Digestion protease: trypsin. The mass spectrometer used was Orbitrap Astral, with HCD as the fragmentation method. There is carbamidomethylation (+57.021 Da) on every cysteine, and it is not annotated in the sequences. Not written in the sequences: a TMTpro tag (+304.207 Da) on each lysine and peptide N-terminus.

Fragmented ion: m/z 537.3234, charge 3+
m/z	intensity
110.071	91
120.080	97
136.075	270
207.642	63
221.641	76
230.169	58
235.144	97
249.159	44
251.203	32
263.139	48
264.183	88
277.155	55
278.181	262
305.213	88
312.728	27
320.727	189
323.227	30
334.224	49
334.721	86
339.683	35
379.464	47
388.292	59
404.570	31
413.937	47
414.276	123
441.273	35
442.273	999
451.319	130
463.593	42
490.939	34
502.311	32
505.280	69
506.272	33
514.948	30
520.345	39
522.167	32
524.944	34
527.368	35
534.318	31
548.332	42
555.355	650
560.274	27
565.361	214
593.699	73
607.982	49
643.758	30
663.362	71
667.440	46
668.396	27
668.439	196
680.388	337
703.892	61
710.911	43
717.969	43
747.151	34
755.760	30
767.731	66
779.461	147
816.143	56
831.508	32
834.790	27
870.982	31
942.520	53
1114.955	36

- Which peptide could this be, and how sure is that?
  HIIYVDNK (99%)

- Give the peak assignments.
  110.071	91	imm(H)
120.080	97	unknown
136.075	270	imm(Y)
207.642	63	unknown
221.641	76	b1^2
230.169	58	unknown
235.144	97	int. YV-CO
249.159	44	int. IY-CO
251.203	32	unknown
263.139	48	int. YV
264.183	88	unknown
277.155	55	int. IY
278.181	262	b2^2
305.213	88	whole tag
312.728	27	unknown
320.727	189	unknown
323.227	30	unknown
334.224	49	unknown
334.721	86	b3^2
339.683	35	unknown
379.464	47	unknown
388.292	59	unknown
404.570	31	unknown
413.937	47	unknown
414.276	123	a1
441.273	35	unknown
442.273	999	b1
451.319	130	y1
463.593	42	unknown
490.939	34	unknown
502.311	32	unknown
505.280	69	unknown
506.272	33	unknown
514.948	30	unknown
520.345	39	unknown
522.167	32	unknown
524.944	34	unknown
527.368	35	a2
534.318	31	unknown
548.332	42	y2-NH3
555.355	650	b2
560.274	27	unknown
565.361	214	y2
593.699	73	unknown
607.982	49	unknown
643.758	30	unknown
663.362	71	y3-NH3
667.440	46	unknown
668.396	27	unknown
668.439	196	b3
680.388	337	y3
703.892	61	unknown
710.911	43	unknown
717.969	43	unknown
747.151	34	unknown
755.760	30	unknown
767.731	66	unknown
779.461	147	y4
816.143	56	unknown
831.508	32	b4
834.790	27	unknown
870.982	31	unknown
942.520	53	y5
1114.955	36	unknown

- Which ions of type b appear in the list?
  b1, b2, b3 and b4.

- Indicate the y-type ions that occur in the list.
  y1, y2, y3, y4 and y5.

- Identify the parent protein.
  Long-chain-fatty-acid--CoA ligase 4 (ACSL4, O60488), residues 224 to 231.

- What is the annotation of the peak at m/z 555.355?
  The peak at m/z 555.355 is the ion b2, which here means the first 2 residues (HI), charge 1+.